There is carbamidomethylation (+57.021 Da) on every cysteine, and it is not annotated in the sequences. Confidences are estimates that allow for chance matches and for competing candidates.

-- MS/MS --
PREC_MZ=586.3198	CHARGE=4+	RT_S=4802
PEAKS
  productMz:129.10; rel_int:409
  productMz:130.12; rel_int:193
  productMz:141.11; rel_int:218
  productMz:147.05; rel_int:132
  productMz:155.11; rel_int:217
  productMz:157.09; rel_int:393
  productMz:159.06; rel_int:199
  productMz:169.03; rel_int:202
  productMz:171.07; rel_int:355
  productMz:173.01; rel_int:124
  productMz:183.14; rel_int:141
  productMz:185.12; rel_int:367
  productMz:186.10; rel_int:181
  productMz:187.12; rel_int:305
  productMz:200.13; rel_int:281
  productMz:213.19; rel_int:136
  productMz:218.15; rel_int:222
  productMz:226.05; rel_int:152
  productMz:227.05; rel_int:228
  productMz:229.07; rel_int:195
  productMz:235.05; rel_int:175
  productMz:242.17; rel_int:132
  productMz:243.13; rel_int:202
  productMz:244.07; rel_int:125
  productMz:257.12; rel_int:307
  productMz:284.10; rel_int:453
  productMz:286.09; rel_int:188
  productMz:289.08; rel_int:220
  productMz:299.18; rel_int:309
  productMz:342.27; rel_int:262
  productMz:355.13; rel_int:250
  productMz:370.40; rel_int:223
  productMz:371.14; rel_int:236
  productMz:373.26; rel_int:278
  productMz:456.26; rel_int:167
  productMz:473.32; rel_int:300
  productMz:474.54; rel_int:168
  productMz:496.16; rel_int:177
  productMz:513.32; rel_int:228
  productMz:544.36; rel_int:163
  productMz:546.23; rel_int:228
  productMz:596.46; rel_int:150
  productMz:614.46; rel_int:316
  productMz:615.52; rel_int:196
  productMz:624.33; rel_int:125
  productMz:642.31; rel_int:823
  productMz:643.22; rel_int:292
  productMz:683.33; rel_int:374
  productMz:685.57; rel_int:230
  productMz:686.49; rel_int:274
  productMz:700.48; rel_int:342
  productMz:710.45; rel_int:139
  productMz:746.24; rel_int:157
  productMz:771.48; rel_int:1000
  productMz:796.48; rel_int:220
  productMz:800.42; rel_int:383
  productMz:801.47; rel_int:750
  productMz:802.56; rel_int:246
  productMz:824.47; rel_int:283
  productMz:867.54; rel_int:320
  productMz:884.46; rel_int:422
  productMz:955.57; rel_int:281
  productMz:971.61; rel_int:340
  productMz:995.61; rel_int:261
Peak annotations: {"642.31": "b6", "157.09": "y1-H2O", "683.33": "y6", "867.54": "y8", "299.18": "a3", "257.12": "b5++", "643.22": "b6 M+1", "824.47": "a8", "342.27": "y6++", "995.61": "y9", "513.32": "b5", "546.23": "y5", "370.40": "b7++", "796.48": "y7", "286.09": "y2-NH3", "496.16": "b5-NH3", "746.24": "y14++", "242.17": "a2", "624.33": "b6-H2O"}
Interpretation: LRGDAEPIPADVLQALHTAAQR 90%
Calculated mass: 2341.2502 Da; Explained intensity: 31%; Bonds covered: 9 of 21

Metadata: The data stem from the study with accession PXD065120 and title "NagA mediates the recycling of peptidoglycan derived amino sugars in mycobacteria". Sample from Mycolicibacterium smegmatis. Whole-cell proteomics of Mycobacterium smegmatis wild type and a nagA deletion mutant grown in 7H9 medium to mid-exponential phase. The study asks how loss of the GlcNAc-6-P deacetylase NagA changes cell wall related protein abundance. The proteins underwent trypsin digestion. Instrument for these spectra: Orbitrap Fusion. Expect fragment mass errors of up to 0.5 m/z.